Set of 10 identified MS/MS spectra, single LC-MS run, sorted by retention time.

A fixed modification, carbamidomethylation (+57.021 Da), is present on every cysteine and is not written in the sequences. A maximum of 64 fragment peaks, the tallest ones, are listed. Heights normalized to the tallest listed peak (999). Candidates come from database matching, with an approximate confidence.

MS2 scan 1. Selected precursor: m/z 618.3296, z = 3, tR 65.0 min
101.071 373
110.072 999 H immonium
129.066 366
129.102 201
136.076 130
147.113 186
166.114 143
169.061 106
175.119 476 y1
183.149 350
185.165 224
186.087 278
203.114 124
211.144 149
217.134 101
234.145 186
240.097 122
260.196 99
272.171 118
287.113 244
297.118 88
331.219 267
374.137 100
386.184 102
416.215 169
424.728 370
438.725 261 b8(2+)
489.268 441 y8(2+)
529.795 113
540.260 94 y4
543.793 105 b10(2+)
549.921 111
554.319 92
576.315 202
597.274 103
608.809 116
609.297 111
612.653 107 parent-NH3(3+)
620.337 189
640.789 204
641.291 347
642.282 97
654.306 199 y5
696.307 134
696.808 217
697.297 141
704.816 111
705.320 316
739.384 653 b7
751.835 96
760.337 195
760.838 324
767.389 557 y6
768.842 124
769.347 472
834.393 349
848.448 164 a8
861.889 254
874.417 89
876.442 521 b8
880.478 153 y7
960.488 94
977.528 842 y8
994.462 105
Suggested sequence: (+43.01)-SRPLANGHPILNNNHR
Match confidence: 90%
Molecular formula: C77H125N31O23; Explained intensity: 37%; Precursor neutral mass: 1851.967 Da

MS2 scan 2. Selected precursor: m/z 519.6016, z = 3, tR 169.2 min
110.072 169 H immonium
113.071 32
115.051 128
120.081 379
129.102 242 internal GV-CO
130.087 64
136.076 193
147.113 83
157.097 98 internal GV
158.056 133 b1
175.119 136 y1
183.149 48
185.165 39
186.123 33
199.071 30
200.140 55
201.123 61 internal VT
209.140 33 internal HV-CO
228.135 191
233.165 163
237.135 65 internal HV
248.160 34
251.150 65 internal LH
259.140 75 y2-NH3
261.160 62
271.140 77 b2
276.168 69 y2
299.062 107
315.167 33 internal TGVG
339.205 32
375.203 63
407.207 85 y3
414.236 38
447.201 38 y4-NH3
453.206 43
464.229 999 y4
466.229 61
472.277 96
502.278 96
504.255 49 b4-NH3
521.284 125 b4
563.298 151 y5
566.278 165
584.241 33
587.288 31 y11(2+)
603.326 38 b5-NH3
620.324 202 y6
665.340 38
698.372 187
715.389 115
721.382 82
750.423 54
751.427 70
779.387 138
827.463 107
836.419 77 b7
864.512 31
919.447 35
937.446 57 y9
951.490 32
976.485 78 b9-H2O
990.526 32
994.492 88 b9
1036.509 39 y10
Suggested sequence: (+43.01)-NLLHVTDTGVGMTR
Match confidence: 99%
Molecular formula: C64H109N21O22S; Explained intensity: 51%; Precursor neutral mass: 1555.783 Da

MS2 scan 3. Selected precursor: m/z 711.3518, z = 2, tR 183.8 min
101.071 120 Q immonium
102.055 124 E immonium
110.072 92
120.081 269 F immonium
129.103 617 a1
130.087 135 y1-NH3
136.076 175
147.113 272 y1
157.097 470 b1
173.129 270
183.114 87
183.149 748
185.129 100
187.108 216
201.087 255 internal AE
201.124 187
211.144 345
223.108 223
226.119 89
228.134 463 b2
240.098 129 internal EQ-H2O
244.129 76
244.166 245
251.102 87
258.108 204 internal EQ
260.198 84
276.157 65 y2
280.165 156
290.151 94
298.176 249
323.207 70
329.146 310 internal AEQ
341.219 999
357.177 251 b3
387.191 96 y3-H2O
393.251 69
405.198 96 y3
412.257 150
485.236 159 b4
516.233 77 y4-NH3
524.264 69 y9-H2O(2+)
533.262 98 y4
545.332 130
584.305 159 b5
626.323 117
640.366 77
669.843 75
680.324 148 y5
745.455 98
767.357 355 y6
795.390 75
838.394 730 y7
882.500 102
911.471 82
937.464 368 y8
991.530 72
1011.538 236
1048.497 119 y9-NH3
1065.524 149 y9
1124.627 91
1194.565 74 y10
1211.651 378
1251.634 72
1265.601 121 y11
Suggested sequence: (+43.01)-IAEQVASFQEEK
Match confidence: 99%
Molecular formula: C61H96N16O23; Explained intensity: 50%; Precursor neutral mass: 1420.689 Da

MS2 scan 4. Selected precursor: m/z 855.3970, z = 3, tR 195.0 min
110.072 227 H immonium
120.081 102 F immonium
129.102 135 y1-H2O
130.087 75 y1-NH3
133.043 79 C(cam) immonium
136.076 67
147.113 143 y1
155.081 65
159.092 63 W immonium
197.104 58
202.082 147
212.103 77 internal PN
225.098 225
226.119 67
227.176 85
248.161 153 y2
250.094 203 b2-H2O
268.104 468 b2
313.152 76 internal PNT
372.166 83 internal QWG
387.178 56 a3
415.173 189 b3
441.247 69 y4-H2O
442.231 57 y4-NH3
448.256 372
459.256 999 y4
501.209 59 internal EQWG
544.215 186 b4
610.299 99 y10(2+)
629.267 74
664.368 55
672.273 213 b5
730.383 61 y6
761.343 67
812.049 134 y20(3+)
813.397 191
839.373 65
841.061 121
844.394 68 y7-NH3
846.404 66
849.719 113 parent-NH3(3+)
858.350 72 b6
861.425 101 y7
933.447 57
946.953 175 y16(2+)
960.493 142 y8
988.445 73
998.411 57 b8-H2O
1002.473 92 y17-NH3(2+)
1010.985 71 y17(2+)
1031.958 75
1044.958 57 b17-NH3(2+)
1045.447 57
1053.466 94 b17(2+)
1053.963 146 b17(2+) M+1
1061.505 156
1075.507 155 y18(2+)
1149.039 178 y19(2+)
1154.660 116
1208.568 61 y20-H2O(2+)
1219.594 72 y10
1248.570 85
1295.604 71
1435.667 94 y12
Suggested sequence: (+43.01)-SHFEQWGTLTDCVVMRDPNTK
Match confidence: 99%
Molecular formula: C109H166N32O36S2; Explained intensity: 70%; Precursor neutral mass: 2563.169 Da

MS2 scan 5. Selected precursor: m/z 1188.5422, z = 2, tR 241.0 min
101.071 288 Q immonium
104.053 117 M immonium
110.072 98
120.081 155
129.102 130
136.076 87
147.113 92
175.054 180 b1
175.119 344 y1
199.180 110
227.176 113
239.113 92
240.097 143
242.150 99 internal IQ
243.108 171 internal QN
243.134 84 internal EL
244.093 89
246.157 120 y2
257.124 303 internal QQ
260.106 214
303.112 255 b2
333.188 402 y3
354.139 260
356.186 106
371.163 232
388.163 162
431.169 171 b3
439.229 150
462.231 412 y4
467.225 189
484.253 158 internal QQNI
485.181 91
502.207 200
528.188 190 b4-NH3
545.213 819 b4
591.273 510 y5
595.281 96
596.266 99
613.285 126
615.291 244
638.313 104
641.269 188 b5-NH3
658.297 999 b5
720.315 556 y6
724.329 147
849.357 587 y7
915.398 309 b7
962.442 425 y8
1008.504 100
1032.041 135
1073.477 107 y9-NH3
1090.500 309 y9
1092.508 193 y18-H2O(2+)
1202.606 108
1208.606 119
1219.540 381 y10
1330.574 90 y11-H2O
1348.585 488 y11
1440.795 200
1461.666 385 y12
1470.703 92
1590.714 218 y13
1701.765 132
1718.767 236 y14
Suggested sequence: (+43.01)-MQQNIQELEEQLEEEESAR
Match confidence: 99%
Molecular formula: C95H154N28O41S; Explained intensity: 70%; Precursor neutral mass: 2375.070 Da

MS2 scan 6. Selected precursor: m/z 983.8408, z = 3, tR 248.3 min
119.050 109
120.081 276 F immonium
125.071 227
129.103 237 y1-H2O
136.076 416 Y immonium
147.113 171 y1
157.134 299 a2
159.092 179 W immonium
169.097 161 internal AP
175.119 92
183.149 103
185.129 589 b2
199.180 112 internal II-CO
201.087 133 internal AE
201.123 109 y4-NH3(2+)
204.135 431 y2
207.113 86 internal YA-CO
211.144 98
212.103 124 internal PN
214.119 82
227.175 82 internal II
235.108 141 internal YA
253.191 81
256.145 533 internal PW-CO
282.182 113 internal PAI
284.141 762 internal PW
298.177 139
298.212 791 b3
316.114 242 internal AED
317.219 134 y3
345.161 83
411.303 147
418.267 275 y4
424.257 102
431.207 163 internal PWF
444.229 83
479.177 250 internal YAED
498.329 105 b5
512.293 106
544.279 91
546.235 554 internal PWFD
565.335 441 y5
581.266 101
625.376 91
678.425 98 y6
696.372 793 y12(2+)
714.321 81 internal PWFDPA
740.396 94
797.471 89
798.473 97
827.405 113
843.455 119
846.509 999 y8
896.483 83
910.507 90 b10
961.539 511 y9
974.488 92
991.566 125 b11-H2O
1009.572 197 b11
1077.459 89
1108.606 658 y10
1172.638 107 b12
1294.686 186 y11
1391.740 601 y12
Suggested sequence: AIIISGGPNSVYAEDAPWFDPAIFTIGK
Match confidence: 99%
Molecular formula: C139H205N31O40; Explained intensity: 83%; Precursor neutral mass: 2948.501 Da

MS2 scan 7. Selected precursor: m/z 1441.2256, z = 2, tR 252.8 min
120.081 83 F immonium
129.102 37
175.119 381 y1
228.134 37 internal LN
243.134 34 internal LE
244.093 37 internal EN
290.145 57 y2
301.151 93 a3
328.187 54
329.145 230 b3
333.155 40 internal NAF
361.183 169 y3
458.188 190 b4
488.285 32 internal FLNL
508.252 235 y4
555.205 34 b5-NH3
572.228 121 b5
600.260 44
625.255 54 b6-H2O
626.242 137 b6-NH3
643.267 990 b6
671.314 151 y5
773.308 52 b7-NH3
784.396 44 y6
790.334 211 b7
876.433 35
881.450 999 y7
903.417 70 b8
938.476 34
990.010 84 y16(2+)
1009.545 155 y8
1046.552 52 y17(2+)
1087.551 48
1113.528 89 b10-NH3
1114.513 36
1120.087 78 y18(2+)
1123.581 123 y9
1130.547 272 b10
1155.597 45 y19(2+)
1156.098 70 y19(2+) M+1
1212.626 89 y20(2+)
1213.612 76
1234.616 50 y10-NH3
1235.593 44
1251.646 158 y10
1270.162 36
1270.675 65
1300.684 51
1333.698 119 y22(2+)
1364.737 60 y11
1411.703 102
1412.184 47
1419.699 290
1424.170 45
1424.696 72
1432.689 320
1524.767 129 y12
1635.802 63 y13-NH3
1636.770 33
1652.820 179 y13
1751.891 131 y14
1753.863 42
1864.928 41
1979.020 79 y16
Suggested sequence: (+43.01)-GDLENAFLNLVQCIQNKPLYFADR
Match confidence: 99%
Molecular formula: C128H197N35O39S; Explained intensity: 81%; Precursor neutral mass: 2880.437 Da

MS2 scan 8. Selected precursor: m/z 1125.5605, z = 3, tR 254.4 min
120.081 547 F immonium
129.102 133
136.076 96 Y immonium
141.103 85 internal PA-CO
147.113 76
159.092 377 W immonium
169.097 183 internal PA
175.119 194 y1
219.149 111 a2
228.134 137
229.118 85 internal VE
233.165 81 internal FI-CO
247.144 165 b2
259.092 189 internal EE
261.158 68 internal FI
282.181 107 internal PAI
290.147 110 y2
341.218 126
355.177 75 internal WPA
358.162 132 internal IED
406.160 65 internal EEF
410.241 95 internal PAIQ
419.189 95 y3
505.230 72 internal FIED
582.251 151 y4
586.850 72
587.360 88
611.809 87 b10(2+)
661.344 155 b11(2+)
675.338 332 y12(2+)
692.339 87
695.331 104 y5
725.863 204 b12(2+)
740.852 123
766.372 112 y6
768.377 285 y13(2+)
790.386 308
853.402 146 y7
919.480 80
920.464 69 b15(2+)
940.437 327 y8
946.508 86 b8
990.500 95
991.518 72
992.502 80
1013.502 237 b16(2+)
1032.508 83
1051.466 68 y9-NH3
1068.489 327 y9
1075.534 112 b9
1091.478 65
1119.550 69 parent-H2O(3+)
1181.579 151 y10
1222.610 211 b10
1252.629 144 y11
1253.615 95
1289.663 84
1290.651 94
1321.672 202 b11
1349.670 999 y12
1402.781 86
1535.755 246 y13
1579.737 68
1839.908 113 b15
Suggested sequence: VFIEDVSREFVEEFIWPAIQSSALYEDR
Match confidence: 99%
Molecular formula: C156H228N36O48; Explained intensity: 79%; Precursor neutral mass: 3373.660 Da

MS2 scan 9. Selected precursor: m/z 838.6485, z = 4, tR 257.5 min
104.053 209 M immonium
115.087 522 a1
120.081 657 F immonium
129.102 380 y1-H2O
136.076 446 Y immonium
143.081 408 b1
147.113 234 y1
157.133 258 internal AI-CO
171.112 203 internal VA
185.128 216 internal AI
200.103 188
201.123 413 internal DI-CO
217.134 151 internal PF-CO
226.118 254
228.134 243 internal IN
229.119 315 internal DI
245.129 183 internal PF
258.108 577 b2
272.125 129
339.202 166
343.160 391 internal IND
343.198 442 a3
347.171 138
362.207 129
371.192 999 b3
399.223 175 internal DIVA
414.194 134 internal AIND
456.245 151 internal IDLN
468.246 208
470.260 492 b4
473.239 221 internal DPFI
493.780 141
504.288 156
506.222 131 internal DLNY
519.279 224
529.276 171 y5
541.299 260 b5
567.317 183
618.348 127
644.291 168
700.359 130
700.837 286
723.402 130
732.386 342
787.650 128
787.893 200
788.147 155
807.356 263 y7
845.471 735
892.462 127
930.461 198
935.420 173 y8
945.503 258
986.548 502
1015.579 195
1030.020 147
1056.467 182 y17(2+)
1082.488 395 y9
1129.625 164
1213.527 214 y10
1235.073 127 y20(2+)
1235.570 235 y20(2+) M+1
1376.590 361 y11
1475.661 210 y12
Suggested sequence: (+43.01)-VDIVAINDPFIDLNYMVYMFQYDSTHGK
Match confidence: 99%
Molecular formula: C153H223N35O46S2; Explained intensity: 65%; Precursor neutral mass: 3350.565 Da

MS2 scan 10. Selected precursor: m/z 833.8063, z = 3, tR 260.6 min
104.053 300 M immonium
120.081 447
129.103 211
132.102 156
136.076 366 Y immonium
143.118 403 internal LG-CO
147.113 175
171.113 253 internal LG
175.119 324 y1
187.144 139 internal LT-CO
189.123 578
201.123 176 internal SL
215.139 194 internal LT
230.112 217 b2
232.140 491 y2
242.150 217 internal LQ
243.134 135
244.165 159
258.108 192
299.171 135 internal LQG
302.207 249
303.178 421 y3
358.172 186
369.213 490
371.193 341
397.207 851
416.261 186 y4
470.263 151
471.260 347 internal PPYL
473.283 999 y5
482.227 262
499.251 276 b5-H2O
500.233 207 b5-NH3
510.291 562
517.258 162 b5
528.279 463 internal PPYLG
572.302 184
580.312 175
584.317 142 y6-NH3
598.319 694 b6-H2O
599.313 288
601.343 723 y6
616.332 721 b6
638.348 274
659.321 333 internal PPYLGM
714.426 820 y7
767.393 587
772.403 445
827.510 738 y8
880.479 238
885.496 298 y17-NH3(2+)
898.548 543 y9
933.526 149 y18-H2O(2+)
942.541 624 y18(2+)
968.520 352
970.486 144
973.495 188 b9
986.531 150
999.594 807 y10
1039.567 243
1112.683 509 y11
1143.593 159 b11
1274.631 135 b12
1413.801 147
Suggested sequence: QTSSLVPPYLGMILTALLQGLAGR
Match confidence: 99%
Molecular formula: C113H191N29O32S; Explained intensity: 62%; Precursor neutral mass: 2498.397 Da

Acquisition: The sample is from Homo sapiens. Conditions of this sample: material: cell line; strain: KURAMOCHI. The proteins underwent trypsin digestion. Fragmentation was done with HCD.